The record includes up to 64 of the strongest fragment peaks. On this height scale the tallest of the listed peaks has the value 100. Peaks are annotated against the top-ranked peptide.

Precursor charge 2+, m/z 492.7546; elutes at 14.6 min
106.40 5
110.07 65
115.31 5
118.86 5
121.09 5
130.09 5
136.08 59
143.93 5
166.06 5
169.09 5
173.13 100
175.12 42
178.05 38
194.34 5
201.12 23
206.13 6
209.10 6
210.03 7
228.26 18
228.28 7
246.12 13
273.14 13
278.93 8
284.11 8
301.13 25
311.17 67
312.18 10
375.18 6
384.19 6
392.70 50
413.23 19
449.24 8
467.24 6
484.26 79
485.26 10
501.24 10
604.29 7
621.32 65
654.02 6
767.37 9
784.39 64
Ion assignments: imm H = 110.07, imm Y = 136.08, a2 = 173.13, y1 = 175.12, b2 = 201.12, int(HA) = 209.10, int(YH-CO) = 273.14, int(YH) = 301.13, y5++ = 311.17, y2 = 312.18, y6++ = 392.70, y3 = 413.23, y7++ = 449.24, y4-NH3 = 467.24, y4 = 484.26, b4 = 501.24, y5 = 621.32, y6-NH3 = 767.37, y6 = 784.39
Rank 1: SIYHATHR
Match probability: 0.99
Theoretical neutral mass: 983.4937 Da
Mass error: +0.9 ppm
Backbone bonds with an ion: 7 of 7
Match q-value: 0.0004
Observed mass: 983.495 Da
Order not shown by the fragments: none

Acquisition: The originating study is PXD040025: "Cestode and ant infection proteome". The analysed material came from Temnothorax nylanderi. Protein digestion was performed with trypsin. Instrument: Q Exactive HF (fragmentation by HCD).